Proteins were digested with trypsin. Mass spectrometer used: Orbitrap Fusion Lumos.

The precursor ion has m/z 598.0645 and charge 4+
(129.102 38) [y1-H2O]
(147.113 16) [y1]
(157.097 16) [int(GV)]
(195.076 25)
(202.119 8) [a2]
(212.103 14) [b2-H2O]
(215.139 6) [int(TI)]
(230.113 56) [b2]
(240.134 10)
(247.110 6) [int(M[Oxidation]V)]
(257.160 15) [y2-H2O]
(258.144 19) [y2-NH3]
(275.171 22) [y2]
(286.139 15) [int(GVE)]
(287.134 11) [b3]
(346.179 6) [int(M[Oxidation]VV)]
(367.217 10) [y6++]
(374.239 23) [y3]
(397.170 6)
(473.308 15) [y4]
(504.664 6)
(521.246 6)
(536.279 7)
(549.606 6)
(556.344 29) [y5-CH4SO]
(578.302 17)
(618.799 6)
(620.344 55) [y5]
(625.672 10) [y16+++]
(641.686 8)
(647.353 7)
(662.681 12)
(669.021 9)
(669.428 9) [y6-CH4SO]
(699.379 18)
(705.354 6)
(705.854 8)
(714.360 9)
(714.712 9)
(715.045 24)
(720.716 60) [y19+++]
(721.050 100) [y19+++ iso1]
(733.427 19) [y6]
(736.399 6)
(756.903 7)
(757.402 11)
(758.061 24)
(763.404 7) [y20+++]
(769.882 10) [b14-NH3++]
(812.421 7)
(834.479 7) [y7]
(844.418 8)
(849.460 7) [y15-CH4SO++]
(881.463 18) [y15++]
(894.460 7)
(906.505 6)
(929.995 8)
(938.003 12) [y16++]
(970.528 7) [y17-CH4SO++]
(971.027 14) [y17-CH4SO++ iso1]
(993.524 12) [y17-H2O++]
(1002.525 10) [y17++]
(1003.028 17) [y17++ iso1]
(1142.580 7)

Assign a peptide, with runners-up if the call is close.
- TQGVELEIRKDDGNTIM[Oxidation]VVQK (0.99)

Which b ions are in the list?
b2 and b3.

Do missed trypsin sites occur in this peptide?
The sequence shows 2: after R9 and K10.